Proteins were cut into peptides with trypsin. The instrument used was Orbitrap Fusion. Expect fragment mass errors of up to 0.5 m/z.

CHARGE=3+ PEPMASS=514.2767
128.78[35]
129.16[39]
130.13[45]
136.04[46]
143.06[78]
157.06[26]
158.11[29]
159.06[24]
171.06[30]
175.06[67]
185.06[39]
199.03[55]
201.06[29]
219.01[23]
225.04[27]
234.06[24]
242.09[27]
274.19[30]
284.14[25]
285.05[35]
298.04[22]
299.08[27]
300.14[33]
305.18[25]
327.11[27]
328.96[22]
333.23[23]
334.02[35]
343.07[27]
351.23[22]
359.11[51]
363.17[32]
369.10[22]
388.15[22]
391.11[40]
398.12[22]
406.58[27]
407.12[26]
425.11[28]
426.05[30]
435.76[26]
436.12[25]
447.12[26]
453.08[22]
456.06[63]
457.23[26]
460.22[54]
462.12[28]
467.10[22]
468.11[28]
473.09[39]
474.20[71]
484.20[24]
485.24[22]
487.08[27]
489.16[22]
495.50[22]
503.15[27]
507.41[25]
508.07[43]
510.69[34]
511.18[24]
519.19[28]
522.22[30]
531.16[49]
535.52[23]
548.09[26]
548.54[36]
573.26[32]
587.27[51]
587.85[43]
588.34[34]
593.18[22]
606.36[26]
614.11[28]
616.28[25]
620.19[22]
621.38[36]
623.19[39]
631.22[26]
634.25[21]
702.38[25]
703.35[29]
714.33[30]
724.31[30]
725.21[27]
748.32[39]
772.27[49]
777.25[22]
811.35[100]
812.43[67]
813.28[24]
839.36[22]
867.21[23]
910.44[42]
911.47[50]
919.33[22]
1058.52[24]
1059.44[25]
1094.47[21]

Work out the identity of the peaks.
175.06 y1+; 359.11 y3+; 474.20 y4+; 587.27 y5+; 724.31 y6+; 811.35 y7+; 910.44 y8+; 456.06 y8++; 548.09 y10++; 621.38 y11++; 714.33 y13++; 171.06 b2+; 300.14 b3+; 447.12 b4+; 631.22 b6+; 157.06 y1-H2O+; 143.06 a2+; 812.43 y7+ isotope

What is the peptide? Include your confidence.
{"LGEM(+15.99)ALVSHLDLAR": "99%"}

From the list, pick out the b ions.
b2, b3, b4 and b6.

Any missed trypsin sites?
No missed sites.